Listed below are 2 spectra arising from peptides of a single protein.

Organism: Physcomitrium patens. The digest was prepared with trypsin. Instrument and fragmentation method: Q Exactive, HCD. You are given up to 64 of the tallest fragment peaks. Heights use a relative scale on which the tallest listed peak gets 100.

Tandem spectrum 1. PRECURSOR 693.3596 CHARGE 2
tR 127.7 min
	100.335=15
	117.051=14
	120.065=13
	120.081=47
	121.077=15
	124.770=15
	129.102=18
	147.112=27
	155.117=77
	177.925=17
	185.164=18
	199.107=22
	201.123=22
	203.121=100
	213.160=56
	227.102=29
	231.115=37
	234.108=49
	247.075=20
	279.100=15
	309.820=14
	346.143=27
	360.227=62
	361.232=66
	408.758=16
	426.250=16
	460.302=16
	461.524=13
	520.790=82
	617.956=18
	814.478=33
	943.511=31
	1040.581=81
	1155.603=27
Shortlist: {"VMDPENLNLNVK": "99%"}
Annotation:
y1-H2O: 129.102
y1: 147.112
int PE-CO: 199.107
a2: 203.121
int PE: 227.102
b2: 231.115
int MD: 247.075
b3: 346.143
y3: 360.227
y9++: 520.790
y7: 814.478
y8: 943.511
y9: 1040.581
y10: 1155.603

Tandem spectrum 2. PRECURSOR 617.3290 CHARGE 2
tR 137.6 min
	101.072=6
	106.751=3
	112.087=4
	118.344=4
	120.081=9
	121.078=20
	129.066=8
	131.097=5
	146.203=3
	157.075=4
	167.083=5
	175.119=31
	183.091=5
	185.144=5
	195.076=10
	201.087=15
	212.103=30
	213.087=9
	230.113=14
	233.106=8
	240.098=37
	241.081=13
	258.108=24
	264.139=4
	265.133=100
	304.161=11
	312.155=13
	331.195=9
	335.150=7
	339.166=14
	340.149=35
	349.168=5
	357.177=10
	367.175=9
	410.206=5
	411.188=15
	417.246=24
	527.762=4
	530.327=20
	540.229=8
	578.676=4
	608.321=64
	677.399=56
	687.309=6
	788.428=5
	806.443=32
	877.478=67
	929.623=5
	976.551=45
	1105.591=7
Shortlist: {"QEVAEFILER": "99%"}
Annotation:
a1: 101.072
R-NH3 immonium: 112.087
F immonium: 120.081
y1: 175.119
int AE: 201.087
a2: 230.113
b2-H2O: 240.098
b2-NH3: 241.081
b2: 258.108
y2: 304.161
b3-H2O: 339.166
b3-NH3: 340.149
b3: 357.177
b4-H2O: 410.206
b4-NH3: 411.188
y3: 417.246
y4: 530.327
b5-NH3: 540.229
parent-H2O++: 608.321
y5: 677.399
y6-H2O: 788.428
y6: 806.443
y7: 877.478
y8: 976.551
y9: 1105.591

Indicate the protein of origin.
Aminotransferase class I/classII large domain-containing protein (LOC112282312, A9SC63).

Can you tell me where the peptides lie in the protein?
VMDPENLNLNVK (6-17), QEVAEFILER (115-124).

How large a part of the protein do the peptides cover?
The peptides cover 22 of the 480 residues, i.e. 5%.